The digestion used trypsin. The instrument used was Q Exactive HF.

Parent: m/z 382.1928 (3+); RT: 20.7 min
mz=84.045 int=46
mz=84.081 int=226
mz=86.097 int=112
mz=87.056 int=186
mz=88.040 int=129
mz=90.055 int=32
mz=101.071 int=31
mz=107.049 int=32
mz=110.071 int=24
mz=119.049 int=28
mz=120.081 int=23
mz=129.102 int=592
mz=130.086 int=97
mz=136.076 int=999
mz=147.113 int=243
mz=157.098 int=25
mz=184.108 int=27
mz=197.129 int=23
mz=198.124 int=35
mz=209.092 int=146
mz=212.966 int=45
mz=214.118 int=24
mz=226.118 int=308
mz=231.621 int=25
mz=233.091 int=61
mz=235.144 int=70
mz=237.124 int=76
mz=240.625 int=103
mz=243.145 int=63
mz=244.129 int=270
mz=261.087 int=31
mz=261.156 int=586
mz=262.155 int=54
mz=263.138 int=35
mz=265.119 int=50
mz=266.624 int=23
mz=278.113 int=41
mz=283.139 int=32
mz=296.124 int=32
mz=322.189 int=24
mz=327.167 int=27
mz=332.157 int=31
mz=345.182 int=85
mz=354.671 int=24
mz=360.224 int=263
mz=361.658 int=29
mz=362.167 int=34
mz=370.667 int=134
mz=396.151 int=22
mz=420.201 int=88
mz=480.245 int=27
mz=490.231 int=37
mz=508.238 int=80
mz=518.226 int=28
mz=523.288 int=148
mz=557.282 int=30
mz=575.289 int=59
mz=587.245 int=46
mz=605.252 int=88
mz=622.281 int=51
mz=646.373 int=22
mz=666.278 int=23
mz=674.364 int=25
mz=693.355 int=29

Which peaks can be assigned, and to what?
147.113 y1+; 261.156 y2+; 360.224 y3+; 523.288 y4+; 244.129 b2+; 508.238 b4+; 622.281 b5+; 129.102 y1-H2O+; 130.086 y1-NH3+; 243.145 y2-H2O+; 226.118 b2-H2O+; 327.167 b3-H2O+; 490.231 b4-H2O+; 605.252 b5-NH3+; 88.040 a1+; 480.245 a4+; 214.118 internal VN; 235.144 internal YV-CO; 237.124 internal TY-CO; 263.138 internal YV; 265.119 internal TY; 278.113 internal YN; 84.081 imm. K-NH3; 87.056 imm. N; 136.076 imm. Y

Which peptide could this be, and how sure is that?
{"DKTYNYVNK": 0.99}

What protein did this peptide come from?
NPC intracellular cholesterol transporter 2 (NPC2, P79345), residues 104 to 112.

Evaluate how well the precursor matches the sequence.
Taking 382.1926 as the calculated m/z, the error equals +0.5 ppm.

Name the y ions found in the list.
y1, y2, y3 and y4.

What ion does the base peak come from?
Ion: imm. Y. m/z: 136.076. Corresponds to the immonium ion of tyrosine.